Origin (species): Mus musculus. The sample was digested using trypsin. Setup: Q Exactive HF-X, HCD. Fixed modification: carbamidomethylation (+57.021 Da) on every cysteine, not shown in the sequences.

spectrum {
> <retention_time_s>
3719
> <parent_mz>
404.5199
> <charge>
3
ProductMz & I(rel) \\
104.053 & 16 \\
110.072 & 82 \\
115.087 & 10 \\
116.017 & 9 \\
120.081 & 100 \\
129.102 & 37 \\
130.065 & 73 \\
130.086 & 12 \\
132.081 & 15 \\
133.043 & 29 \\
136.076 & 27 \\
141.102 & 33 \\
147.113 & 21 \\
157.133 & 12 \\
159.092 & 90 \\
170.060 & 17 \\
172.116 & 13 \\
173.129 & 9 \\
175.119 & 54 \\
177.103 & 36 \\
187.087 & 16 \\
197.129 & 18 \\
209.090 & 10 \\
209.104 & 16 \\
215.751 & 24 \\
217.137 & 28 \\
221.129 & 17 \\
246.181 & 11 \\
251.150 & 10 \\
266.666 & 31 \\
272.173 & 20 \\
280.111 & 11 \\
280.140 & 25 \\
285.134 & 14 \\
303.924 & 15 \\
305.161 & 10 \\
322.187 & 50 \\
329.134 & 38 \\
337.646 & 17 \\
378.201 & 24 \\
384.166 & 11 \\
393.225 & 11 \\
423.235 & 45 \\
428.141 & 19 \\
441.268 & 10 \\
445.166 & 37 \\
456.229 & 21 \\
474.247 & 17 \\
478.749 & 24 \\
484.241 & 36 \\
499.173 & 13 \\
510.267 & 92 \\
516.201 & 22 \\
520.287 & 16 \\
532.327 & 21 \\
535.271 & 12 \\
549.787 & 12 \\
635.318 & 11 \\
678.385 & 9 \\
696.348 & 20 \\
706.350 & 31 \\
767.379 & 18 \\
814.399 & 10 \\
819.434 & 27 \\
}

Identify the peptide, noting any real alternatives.
* CFHAWSTFR | near certain, 99%

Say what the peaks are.
immonium H: 110.072
immonium F: 120.081
a1: 133.043
immonium W: 159.092
y1: 175.119
internal HA: 209.104
a2: 280.111
internal FH: 285.134
y2-NH3: 305.161
y2: 322.187
y3: 423.235
b3: 445.166
y4: 510.267
b4: 516.201
y5: 696.348
y6: 767.379

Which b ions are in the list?
b3 and b4.